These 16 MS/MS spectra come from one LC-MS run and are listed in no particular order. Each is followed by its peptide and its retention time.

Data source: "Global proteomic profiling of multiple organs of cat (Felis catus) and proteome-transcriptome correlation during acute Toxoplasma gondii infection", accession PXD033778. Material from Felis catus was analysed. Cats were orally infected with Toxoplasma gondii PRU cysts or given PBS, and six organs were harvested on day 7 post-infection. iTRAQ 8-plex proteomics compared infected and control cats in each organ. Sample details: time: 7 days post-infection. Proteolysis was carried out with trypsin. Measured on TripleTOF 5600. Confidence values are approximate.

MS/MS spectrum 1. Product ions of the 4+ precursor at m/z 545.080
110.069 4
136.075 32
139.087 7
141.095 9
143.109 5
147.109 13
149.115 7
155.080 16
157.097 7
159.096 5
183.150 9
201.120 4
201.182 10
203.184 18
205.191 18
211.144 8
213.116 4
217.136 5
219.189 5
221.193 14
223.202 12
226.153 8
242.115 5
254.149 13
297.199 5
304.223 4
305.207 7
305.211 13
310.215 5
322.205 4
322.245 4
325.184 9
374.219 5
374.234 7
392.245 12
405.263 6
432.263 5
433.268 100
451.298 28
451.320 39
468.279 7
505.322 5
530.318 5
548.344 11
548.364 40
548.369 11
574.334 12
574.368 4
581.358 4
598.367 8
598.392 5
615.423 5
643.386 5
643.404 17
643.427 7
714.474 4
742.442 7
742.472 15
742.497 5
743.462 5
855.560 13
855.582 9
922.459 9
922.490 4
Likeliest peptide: [+304.2054]-QPLVIYSSPGVALPK[+304.2054]
Posterior probability: 99%
Peaks accounted for:
136.08	imm. Y
254.15	internal-PGV
305.21	intact tag
325.18	internal-PGVA
433.27	b1
451.32	y1
530.32	b2
548.37	y2
643.40	b3
714.47	y4-H2O
742.47	b4
855.56	b5
Retention time: 38.0 min

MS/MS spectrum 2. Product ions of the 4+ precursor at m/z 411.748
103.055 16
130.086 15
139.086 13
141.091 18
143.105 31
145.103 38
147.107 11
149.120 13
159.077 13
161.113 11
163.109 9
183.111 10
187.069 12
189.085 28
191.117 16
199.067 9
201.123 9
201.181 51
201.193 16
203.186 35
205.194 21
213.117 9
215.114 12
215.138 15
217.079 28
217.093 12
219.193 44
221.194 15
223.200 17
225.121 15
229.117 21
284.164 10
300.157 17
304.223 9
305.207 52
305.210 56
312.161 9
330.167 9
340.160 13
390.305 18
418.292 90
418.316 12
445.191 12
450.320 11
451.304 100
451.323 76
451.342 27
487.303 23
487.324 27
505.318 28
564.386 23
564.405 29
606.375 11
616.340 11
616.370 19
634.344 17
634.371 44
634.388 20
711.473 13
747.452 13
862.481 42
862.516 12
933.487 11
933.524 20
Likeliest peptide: [+304.2054]-ISELDAFLK[+304.2054]
Posterior probability: 99%
Peaks accounted for:
300.16	internal-LDA
330.17	internal-SEL
390.31	a1
418.29	b1
445.19	internal-SELD
451.32	y1
487.32	b2-H2O
564.41	y2
606.38	a3
616.37	b3-H2O
634.37	b3
711.47	y3
747.45	b4
862.48	b5
933.52	b6
Retention time: 48.8 min

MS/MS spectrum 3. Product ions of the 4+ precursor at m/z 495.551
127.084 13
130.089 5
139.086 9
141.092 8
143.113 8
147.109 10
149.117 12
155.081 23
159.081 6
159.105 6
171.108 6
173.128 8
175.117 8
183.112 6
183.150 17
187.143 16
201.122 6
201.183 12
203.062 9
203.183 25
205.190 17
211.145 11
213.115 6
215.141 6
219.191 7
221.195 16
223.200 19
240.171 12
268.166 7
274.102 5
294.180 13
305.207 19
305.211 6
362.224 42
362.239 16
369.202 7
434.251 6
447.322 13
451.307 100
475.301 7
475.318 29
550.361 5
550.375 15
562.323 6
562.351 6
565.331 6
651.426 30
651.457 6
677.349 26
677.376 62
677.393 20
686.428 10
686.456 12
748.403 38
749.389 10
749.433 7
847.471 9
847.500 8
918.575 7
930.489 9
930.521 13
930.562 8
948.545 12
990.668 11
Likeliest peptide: [+304.2054]-GLSDAVTIGPITVK[+304.2054]
Posterior probability: 99%
Peaks accounted for:
268.17	internal-IGP
274.10	internal-SDA
305.21	intact tag
362.24	b1
447.32	a2
475.32	b2
562.35	b3
651.43	y3
677.38	b4
748.40	b5
847.47	b6
918.58	y6
930.52	b7-H2O
948.55	b7
Retention time: 40.2 min

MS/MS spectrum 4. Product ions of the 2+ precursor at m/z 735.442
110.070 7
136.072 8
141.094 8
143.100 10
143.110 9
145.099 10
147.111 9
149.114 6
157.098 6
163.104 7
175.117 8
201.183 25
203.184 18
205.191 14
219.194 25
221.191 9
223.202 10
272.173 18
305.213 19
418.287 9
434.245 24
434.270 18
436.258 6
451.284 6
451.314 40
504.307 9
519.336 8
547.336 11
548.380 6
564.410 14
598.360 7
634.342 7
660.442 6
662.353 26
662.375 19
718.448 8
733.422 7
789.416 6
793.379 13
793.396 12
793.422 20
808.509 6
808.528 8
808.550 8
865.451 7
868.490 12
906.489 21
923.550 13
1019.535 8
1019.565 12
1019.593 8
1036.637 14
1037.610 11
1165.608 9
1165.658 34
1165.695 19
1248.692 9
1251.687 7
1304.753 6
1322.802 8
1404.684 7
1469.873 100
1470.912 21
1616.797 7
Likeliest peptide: [+304.2054]-EIDMLLK[+304.2054]
Posterior probability: 99%
Peaks accounted for:
305.21	intact tag
451.31	y1
519.34	a2
547.34	b2
564.41	y2
662.38	b3
793.40	b4
808.53	y4
906.49	b5
923.55	y5
1019.57	b6
1019.59	y6-NH3
1036.64	y6
1469.87	precursor
Retention time: 38.9 min

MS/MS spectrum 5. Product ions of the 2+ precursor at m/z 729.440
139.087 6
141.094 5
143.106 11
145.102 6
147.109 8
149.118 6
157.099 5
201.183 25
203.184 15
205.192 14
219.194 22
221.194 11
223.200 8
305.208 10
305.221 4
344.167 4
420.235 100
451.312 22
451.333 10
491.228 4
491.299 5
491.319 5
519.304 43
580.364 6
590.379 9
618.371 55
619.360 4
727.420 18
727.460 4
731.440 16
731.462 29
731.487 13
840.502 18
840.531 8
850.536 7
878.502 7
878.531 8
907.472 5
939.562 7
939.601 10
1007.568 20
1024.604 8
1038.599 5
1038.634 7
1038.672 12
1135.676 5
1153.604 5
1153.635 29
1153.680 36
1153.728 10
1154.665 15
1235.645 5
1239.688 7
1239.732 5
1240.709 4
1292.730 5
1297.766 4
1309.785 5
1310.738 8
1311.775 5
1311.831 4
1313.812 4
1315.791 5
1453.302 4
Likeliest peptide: [+304.2054]-DVVLFEK[+304.2054]
Posterior probability: 99%
Peaks accounted for:
305.21	intact tag
420.24	b1
451.31	y1
491.32	a2
519.30	b2
580.36	y2
590.38	a3
618.37	b3
727.42	y3
731.46	b4
840.50	y4
878.53	b5
939.56	y5
1007.57	b6
1038.63	y6
Retention time: 33.3 min

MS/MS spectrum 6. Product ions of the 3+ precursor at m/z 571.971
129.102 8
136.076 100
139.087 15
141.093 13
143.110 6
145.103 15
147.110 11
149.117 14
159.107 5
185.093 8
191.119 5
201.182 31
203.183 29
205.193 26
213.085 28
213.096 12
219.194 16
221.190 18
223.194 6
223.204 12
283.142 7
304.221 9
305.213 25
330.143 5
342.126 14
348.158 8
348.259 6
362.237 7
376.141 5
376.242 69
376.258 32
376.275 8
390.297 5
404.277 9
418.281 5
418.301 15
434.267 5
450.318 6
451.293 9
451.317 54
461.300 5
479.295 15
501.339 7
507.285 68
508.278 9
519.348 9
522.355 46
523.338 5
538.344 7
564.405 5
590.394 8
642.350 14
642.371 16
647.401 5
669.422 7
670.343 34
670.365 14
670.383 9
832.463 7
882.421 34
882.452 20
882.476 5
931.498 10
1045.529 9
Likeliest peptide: [+304.2054]-AMYPDYFAK[+304.2054]
Posterior probability: 99%
Peaks accounted for:
136.08	imm. Y
213.09	internal-PD
348.26	a1
376.24	b1
451.32	y1
479.30	a2
507.29	b2
522.36	y2
642.35	a3
669.42	y3
670.34	b3
832.46	y4
882.42	b5
Retention time: 34.5 min

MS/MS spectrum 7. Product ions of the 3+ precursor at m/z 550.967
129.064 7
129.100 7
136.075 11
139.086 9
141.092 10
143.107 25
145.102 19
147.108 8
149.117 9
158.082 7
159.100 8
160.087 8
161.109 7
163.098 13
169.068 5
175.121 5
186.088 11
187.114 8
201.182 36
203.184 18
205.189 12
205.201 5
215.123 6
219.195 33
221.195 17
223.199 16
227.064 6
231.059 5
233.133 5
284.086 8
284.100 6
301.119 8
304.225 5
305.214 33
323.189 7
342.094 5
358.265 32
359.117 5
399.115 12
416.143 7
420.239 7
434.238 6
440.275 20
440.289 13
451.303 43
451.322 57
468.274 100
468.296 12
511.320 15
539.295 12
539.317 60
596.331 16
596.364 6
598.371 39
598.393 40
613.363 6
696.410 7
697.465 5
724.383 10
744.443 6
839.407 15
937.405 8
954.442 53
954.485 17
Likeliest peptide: [+304.2054]-YAGQDDVFK[+304.2054]
Posterior probability: 99%
Peaks accounted for:
136.08	imm. Y
305.21	intact tag
359.12	internal-QDD
440.28	a1
451.32	y1
468.27	b1
511.32	a2
539.32	b2
596.33	b3
598.39	y2
697.47	y3
724.38	b4
839.41	b5
937.41	b6-NH3
954.44	b6
Retention time: 27.9 min

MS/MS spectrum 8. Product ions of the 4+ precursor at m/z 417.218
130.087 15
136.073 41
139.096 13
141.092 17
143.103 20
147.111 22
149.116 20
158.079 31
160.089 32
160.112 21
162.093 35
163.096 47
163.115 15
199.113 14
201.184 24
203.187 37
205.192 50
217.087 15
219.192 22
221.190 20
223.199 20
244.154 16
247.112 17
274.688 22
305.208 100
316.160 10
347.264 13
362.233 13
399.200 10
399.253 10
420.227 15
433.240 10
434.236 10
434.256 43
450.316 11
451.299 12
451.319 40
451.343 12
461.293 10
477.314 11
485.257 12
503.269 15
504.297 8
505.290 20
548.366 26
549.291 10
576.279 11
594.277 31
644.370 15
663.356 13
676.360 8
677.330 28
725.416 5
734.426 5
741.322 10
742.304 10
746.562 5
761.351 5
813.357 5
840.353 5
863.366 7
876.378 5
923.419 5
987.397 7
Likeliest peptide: [+304.2054]-EC[+57.0215]M[+15.9949]YTIPK[+304.2054]
Posterior probability: 90%
Peaks accounted for:
136.07	imm. Y
274.69	y2^2
434.26	b1
451.32	y1
548.37	y2
576.28	b2-H2O
594.28	b2
741.32	b3
Retention time: 26.1 min

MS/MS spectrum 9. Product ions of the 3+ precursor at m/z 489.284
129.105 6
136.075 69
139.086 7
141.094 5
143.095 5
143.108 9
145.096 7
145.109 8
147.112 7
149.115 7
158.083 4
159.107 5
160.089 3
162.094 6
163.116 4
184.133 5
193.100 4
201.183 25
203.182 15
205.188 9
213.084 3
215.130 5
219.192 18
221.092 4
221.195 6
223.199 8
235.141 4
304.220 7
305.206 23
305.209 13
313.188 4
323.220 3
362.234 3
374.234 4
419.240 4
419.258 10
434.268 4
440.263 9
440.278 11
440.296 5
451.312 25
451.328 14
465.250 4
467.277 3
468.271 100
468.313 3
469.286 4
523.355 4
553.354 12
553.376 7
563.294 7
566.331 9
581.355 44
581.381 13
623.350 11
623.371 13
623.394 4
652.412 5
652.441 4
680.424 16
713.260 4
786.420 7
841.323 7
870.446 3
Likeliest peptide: [+304.2054]-YLVYGDK[+304.2054]
Posterior probability: 98%
Peaks accounted for:
136.08	imm. Y
221.09	internal-YG
305.21	intact tag
440.28	a1
451.31	y1
468.27	b1
553.35	a2
566.33	y2
581.36	b2
623.35	y3
680.42	b3
786.42	y4
Retention time: 29.4 min

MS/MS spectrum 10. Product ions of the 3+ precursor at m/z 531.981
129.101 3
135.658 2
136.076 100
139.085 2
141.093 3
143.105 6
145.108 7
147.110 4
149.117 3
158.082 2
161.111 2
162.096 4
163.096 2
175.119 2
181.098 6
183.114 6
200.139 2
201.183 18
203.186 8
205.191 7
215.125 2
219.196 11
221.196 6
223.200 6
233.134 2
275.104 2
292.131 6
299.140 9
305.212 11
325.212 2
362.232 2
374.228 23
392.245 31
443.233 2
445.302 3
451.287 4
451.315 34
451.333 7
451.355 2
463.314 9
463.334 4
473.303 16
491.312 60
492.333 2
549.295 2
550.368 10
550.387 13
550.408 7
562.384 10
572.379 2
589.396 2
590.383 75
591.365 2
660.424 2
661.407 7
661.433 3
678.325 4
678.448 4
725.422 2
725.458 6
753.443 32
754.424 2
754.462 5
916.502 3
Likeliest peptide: [+304.2054]-SVVYYQVK[+304.2054]
Posterior probability: 99%
Peaks accounted for:
136.08	imm. Y
292.13	internal-YQ
305.21	intact tag
392.25	b1
451.32	y1
463.31	a2
473.30	b2-H2O
491.31	b2
550.39	y2
562.38	a3
572.38	b3-H2O
590.38	b3
678.45	y3
753.44	b4
916.50	b5
Retention time: 28.1 min

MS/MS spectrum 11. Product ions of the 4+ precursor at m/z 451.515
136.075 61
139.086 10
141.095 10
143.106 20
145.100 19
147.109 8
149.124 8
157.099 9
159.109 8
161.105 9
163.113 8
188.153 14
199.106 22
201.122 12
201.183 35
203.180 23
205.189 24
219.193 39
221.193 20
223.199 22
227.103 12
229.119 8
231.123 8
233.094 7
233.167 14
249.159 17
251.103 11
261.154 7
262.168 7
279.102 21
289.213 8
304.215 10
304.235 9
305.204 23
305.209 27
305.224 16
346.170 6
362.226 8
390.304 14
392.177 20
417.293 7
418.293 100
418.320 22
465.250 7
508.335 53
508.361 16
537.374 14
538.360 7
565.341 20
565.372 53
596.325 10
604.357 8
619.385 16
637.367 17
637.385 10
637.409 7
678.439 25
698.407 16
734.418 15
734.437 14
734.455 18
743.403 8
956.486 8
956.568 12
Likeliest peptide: [+304.2054]-LFLYDLPEGK[+304.2054]
Posterior probability: 98%
Peaks accounted for:
136.08	imm. Y
305.21	intact tag
390.30	a1
418.29	b1
508.34	y2
537.37	a2
565.37	b2
637.39	y3
678.44	b3
734.44	y4
Retention time: 44.3 min

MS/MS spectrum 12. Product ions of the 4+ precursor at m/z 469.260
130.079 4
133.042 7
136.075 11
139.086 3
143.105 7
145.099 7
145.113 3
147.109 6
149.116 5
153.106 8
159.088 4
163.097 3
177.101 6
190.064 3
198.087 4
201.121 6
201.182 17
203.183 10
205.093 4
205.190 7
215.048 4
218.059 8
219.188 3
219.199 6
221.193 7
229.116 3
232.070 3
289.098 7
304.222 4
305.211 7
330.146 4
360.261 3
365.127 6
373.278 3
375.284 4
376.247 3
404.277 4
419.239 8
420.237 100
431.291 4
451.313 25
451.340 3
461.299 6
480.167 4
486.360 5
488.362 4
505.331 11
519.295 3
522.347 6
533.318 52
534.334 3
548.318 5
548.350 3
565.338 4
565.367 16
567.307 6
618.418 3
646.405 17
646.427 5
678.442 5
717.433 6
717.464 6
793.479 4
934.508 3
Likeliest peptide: [+304.2054]-DIIAC[+57.0215]GFDINK[+304.2054]
Posterior probability: 99%
Peaks accounted for:
133.04	imm. C(cam)
190.06	internal-C[+57.0215]G-CO
201.12	internal-DI-CO
218.06	internal-C[+57.0215]G
229.12	internal-DI
305.21	intact tag
365.13	internal-C[+57.0215]GF
420.24	b1
451.31	y1
505.33	a2
533.32	b2
565.37	y2
618.42	a3
646.41	b3
678.44	y3
717.43	b4
793.48	y4
934.51	b6
Retention time: 37.8 min

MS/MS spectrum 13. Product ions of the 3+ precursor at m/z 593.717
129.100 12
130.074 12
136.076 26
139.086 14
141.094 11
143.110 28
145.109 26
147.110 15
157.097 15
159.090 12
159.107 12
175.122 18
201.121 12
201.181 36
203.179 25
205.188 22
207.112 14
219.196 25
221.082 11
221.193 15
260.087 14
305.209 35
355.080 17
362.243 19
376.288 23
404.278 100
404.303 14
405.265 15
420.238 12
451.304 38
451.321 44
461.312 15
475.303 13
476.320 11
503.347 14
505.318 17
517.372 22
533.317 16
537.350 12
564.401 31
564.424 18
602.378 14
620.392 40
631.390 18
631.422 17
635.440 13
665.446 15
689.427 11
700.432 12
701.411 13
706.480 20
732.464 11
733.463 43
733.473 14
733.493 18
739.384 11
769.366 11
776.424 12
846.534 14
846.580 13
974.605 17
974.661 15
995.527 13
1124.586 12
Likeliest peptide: [+304.2054]-TTILLQVAALK[+304.2054]
Posterior probability: 99%
Peaks accounted for:
451.32	y1
564.40	y2
602.38	b3-H2O
620.39	b3
635.44	y3
706.48	y4
733.47	b4
974.61	b6
Retention time: 47.9 min

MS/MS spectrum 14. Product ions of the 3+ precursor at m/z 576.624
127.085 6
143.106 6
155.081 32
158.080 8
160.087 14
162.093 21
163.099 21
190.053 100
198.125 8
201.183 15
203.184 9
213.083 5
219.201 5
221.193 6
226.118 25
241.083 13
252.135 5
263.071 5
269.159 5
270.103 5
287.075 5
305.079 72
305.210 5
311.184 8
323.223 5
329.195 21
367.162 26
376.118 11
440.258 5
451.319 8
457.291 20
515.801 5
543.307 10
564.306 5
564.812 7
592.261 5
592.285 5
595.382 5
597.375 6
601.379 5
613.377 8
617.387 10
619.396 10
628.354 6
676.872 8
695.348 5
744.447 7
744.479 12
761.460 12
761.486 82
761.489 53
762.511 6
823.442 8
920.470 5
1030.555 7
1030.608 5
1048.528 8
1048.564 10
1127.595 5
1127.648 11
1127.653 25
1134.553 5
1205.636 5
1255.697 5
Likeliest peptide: [+42.0106]-M[+15.9949]DAPGAPGPDPGRK[+304.2054]
Posterior probability: 99%
Peaks accounted for:
190.05	b1
226.12	internal-APG
241.08	b2-CH4SO
252.14	internal-PGP
287.08	b2-H2O
305.08	b2
305.21	intact tag
311.18	internal-PGR
367.16	internal-PGPD
376.12	b3
451.32	y1
515.80	y7^2
628.35	y10^2
676.87	y11^2
744.48	y4-NH3
761.49	y4
1030.61	y7
1127.65	y8
1255.70	y10
Retention time: 16.7 min

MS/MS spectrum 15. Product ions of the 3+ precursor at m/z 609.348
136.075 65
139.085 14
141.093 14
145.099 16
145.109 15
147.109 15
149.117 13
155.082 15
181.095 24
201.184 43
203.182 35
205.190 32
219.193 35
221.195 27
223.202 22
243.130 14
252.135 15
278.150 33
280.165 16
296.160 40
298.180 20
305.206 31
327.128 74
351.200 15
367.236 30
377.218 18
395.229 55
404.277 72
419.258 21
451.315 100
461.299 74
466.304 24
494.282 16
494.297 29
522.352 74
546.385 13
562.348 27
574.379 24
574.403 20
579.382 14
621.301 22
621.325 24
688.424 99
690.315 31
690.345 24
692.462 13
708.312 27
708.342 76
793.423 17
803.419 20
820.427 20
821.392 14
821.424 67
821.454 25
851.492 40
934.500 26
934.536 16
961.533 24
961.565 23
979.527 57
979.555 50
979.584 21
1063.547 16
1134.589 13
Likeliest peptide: [+304.2054]-NSDSILEAIQK[+304.2054]
Posterior probability: 99%
Peaks accounted for:
419.26	b1
451.32	y1
562.35	y2-NH3
579.38	y2
621.33	b3
690.35	b4-H2O
692.46	y3
708.34	b4
803.42	b5-H2O
821.42	b5
934.50	b6
1063.55	b7
1134.59	b8
Retention time: 35.9 min

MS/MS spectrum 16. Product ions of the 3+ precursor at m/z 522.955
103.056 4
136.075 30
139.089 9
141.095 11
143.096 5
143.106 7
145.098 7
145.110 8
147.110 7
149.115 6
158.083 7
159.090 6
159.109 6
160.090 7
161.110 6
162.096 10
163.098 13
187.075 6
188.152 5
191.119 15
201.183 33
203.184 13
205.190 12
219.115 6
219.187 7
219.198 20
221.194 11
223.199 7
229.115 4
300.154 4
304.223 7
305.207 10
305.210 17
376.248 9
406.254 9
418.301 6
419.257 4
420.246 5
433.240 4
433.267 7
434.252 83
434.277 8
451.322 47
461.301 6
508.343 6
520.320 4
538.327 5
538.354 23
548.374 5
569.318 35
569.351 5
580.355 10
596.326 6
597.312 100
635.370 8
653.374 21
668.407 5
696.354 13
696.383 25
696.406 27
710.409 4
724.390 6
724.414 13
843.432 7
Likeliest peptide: [+304.2054]-EYVFADSK[+304.2054]
Posterior probability: 99%
Peaks accounted for:
136.08	imm. Y
305.21	intact tag
406.25	a1
434.25	b1
451.32	y1
538.35	y2
569.32	a2
597.31	b2
635.37	y3-H2O
653.37	y3
696.38	b3
724.41	y4
Retention time: 29.1 min